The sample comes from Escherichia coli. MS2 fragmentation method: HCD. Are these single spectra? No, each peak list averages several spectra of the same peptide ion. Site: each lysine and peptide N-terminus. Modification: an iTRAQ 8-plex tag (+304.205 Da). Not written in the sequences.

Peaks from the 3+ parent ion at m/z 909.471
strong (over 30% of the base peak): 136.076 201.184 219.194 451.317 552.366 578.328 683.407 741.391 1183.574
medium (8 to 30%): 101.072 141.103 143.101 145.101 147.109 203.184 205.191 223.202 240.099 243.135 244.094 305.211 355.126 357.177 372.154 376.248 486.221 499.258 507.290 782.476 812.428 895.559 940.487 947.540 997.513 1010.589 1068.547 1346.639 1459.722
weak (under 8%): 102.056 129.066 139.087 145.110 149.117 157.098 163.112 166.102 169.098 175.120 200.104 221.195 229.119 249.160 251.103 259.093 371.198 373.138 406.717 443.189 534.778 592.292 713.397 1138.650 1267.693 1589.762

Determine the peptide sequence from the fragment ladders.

A neutral mass of 2725.391 Da follows from the precursor at m/z 909.471 with charge 3+.

Reading from the C-terminal end, the y series starts at water plus a proton (19.018):
y1 451.317: +432.299 = K(+304.21)
y2 552.366: +101.049 = T
y3 683.407: +131.041 = M
y4 782.476: +99.069 = V
y5 895.559: +113.083 = L/I
y6 1010.589: +115.030 = D
y7 1138.650: +128.061 = Q
y8 1267.693: +129.043 = E
The whole peptide (MH+) lies 1458.71 above the last y ion, matching a gap of unknown composition

b ladder as read from the N-terminus, with a proton (1.007) as the base:
b1 376.248: +375.241 = A with the terminal +304.21
b2 507.290: +131.042 = M
b3 578.328: +71.038 = A
b4 741.391: +163.063 = Y
b5 812.428: +71.037 = A
b6 940.487: +128.059 = Q
b7 997.513: +57.026 = G
b8 1068.547: +71.034 = A
b9 1183.574: +115.027 = D
b10 1346.639: +163.065 = Y
b11 1459.722: +113.083 = L/I

Match: AMAYAQGADYLEQDLVMTK, calculated mass 2725.392 Da. Telling L from I takes more than these masses.

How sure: 0.99
Annotation: 101.072: imm(Q); 102.056: imm(E); 129.066: int GA; 136.076: imm(Y); 200.104: int AQ; 229.119: int DL; 243.135: int LE; 244.094: int QD; 305.211: tag ion; 355.126: int EQD-H2O; 357.177: int QDL; 371.198: int LEQ; 372.154: int QGAD; 373.138: int EQD; 376.248: b1; 451.317: y1; 486.221: int LEQD; 507.290: b2; 552.366: y2; 578.328: b3; 683.407: y3; 713.397: a4; 741.391: b4; 782.476: y4; 812.428: b5; 895.559: y5; 940.487: b6; 997.513: b7; 1010.589: y6; 1068.547: b8; 1138.650: y7; 1183.574: b9; 1267.693: y8; 1346.639: b10; 1459.722: b11